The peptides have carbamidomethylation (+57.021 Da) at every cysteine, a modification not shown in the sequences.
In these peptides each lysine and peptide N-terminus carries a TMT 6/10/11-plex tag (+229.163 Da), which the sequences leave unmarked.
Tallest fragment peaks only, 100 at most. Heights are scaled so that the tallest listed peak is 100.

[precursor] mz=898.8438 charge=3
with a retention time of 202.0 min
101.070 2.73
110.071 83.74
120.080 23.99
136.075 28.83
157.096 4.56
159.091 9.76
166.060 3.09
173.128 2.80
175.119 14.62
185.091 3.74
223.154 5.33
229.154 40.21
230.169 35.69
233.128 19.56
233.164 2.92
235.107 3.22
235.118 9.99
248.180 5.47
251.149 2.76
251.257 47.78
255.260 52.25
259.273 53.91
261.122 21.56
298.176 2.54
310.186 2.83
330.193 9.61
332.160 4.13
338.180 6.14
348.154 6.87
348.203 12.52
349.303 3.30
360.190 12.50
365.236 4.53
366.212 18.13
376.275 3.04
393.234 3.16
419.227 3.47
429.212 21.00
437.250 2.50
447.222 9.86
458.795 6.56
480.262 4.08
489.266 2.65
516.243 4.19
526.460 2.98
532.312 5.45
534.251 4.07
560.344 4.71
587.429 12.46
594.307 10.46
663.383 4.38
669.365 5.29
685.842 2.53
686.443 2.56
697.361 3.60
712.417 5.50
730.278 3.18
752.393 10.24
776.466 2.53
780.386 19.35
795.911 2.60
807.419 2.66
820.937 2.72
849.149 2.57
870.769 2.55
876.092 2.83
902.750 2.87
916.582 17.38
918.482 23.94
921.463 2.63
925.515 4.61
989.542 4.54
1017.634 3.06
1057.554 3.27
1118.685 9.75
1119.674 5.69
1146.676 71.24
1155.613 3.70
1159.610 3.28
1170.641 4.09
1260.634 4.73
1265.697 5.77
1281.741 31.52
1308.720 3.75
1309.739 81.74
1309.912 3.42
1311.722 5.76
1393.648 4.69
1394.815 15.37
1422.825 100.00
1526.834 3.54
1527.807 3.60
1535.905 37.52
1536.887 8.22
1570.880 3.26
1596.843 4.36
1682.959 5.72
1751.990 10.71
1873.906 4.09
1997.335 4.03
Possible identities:
- KITDTEYLIFSPYVSIHPL (confidence 0.99)
Modifications: only the fixed ones
Elemental formula: C123[13C]8H202N24[15N]2O34
Calculated mass: 2693.5086 Da
Explained intensity: 61%
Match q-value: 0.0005
Protein's organism: Mytilus galloprovincialis
Ion assignments: imm. H = 110.071, imm. F = 120.080, imm. Y = 136.075, int(SP-CO) = 157.096, int(SP) = 185.091, int(IH-CO) = 223.154, y2 = 229.154, whole tag = 230.169, int(PY-CO) = 233.128, int(FS) = 235.107, int(HP) = 235.118, int(IH) = 251.149, int(PY) = 261.122, int(FSP) = 332.160, int(SIH) = 338.180, int(SPY) = 348.154, y3-H2O = 348.203, int(PYV) = 360.190, y3 = 366.212, int(VSIH) = 437.250, int(SPYV) = 447.222, b4(2+) = 458.795, b1 = 587.429, int(PYVSIH) = 697.361, b4 = 916.582, y8 = 925.515, b5 = 1017.634, a6 = 1118.685, b6 = 1146.676, y10 = 1159.610, a7 = 1281.741, b7 = 1309.739, b8 = 1422.825, b9 = 1535.905, b10 = 1682.959, b11-H2O = 1751.990

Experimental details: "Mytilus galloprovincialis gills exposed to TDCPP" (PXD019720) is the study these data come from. This sample is of Mytilus galloprovincialis origin. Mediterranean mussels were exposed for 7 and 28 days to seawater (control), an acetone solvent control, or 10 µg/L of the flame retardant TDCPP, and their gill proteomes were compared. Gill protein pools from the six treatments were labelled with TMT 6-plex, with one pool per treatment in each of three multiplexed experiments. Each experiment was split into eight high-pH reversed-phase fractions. Recorded for this sample: run type: fraction series; material: gills; mixed conditions: control, solvent control (acetone) and TDCPP 10 µg/L at 7 and 28 days; extract: high pH reversed-phase peptide fraction; fraction: fraction 8. The digest was prepared with trypsin. Spectrometer: LTQ Orbitrap Elite.